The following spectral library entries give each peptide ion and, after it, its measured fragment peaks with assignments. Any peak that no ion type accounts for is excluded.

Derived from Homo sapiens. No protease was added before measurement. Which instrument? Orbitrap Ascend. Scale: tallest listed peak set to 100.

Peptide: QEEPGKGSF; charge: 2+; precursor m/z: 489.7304
120.081	15	Imm-F
166.087	8	y1
186.125	6	internal GK
230.115	4	a2
240.099	8	b2-H2O
241.083	13	b2-NH3
258.110	5	b2
283.176	9	internal PGK
369.141	9	b3-H2O
398.188	3	b8-H2O^2
427.231	5	internal PGKGS
495.256	9	y5
574.301	6	y6-H2O
592.310	100	y6
651.311	4	b6-H2O
703.342	15	y7-H2O
P(correct): 98%

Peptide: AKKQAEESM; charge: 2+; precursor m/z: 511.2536
150.058	38	y1
200.139	24	b2
237.090	71	y2
436.728	27	b8^2
456.292	20	b4
502.249	35	precursor-H2O^2
785.413	50	b7
822.367	100	y7
P(correct): 99%